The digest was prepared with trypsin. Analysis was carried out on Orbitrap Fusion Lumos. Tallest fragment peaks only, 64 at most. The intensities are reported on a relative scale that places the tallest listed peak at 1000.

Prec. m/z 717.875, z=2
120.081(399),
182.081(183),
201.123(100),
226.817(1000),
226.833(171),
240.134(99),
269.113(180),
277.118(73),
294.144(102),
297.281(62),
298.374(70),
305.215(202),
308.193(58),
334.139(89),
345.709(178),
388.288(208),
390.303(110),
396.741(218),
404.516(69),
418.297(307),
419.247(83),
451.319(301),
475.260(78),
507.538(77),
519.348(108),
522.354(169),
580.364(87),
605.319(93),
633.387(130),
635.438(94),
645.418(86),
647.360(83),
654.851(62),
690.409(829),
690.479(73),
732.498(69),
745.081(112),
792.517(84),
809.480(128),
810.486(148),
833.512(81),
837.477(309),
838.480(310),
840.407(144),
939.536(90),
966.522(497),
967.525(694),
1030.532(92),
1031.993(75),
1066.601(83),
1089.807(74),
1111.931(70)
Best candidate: (tmtpro)-LTNGFEVTSY [confident]
Share of listed intensity explained: 41%; Bond coverage: 8 of 9; Neutral mass: 1433.735 Da; Termini: one end was not made by the enzyme
Peak assignments: y1 182.081, y2 269.113, b1 418.297, b2 519.348, b3 633.387, b4 690.409, b5 837.477, b6 966.522, a1 390.303, a5 809.480, GFE internal 334.139, immonium F 120.081, whole tag 305.215, b5 isotope 838.480